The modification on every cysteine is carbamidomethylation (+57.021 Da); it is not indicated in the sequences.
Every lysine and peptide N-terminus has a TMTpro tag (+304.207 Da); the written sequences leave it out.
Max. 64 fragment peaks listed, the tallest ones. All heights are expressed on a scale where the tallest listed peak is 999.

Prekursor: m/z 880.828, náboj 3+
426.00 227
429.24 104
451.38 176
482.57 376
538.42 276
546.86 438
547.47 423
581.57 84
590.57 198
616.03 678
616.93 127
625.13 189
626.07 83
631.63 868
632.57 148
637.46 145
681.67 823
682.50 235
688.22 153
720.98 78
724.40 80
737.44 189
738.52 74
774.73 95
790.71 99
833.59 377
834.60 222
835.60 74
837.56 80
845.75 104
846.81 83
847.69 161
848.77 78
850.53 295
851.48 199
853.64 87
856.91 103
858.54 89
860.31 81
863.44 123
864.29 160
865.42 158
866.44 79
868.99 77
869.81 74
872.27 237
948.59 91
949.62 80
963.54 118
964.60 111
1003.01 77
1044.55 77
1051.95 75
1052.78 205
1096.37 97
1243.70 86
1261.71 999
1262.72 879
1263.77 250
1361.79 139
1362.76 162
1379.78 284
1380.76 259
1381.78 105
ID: ITM(ox)ALLESSLPDTDPVVSK, 99%
Calculated mass: 2639.4589 Da; Intensity explained: 57%; Precursor neutral mass: 2639.462 Da; Peptide ends: one end was not made by the enzyme; Order not shown by the fragments: I1-A4, P11-T13, P15-V16
Fragment ions: 451.38 [y1], 482.57 [b6++], 538.42 [y2], 546.86 [b7++], 631.63 [y9++], 637.46 [y3], 681.67 [b10-H2O++], 688.22 [y10++], 737.44 [b4], 738.52 [b4 M+1], 833.59 [y5], 834.60 [y5 M+1], 850.53 [b5], 851.48 [b5 M+1], 948.59 [y6], 963.54 [b6], 1003.01 [b16++], 1051.95 [b17++], 1243.70 [y9-H2O], 1261.71 [y9], 1262.72 [y9 M+1], 1361.79 [b10-H2O], 1379.78 [b10], 1380.76 [b10 M+1]

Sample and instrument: Biological source: Rattus norvegicus. Experimental condition: material: neurointermediate lobe of pituitary; strain: Sprague Dawley; fraction: 10. Peptides were generated by digestion with trypsin. Instrument and fragmentation method: Orbitrap Fusion Lumos, CID. Fragment m/z values are accurate only to about 0.5.